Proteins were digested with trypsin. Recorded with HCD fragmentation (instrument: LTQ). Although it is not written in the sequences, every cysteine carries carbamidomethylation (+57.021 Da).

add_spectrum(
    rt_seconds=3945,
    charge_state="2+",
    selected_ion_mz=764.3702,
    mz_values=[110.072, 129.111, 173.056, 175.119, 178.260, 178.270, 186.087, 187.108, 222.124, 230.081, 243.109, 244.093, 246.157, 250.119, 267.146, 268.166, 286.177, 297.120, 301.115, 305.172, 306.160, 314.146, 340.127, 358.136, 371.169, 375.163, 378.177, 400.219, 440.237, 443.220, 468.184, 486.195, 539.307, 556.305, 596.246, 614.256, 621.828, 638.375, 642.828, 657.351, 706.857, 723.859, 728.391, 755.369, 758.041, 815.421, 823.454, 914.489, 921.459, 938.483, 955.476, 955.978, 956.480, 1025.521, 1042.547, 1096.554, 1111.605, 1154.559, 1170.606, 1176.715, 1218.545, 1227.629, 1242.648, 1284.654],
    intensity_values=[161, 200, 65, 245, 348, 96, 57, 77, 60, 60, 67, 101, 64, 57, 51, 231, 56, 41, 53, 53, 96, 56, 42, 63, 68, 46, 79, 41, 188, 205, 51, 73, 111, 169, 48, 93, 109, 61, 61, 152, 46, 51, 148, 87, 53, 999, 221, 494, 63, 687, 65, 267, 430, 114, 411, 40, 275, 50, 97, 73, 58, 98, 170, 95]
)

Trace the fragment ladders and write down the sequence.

A precursor at m/z 764.3702 with charge 2+ means a neutral mass of 1526.726 Da.

y ladder (C-terminus first), start = water + proton (19.018):
y1 175.119: +156.101 = R
y2 306.160: +131.041 = M
y3 443.220: +137.060 = H
y4 556.305: +113.085 = L/I
y5 657.351: +101.046 = T
y6 728.391: +71.040 = A
y7 815.421: +87.030 = S
y8 914.489: +99.068 = V
y9 1042.547: +128.058 = Q
y10 1170.606: +128.059 = Q
y11 1227.629: +57.023 = G
y12 1284.654: +57.025 = G
From the last y ion to the whole peptide (MH+): 243.08 = a gap, perhaps D + Q, or E + N

For the b series, read from the N-terminus and start from a proton (1.007):
b2 173.056: +172.049 = a gap, perhaps D + G
b3 244.093: +71.037 = A
b4 301.115: +57.022 = G
b5 358.136: +57.021 = G
b6 486.195: +128.059 = Q
b7 614.256: +128.061 = Q

That gives (172.049 Da)AGGQQVSATLHMR; these steps do not settle the rest. L = Leu or Ile.

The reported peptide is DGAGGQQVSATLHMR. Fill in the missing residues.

172.049 Da is DG, whose residues add up to 172.048.
Peptide mass: 1526.726 Da (calculated).

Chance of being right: 99%
Identified fragments: 175.12 y1 | 306.16 y2 | 443.22 y3 | 556.31 y4 | 657.35 y5 | 728.39 y6 | 815.42 y7 | 914.49 y8 | 1042.55 y9 | 1170.61 y10 | 1227.63 y11 | 1284.65 y12 | 642.83 y12^2+ | 706.86 y14^2+ | 173.06 b2 | 244.09 b3 | 301.12 b4 | 358.14 b5 | 486.20 b6 | 614.26 b7 | 1025.52 y9-NH3 | 340.13 b5-H2O | 468.18 b6-H2O | 596.25 b7-H2O | 755.37 p-H2O^2+ | 186.09 internal GQ | 187.11 internal VS | 243.11 internal GGQ | 268.17 internal ATL-H2O | 286.18 internal ATL | 314.15 internal GQQ | 371.17 internal GGQQ | 110.07 immonium H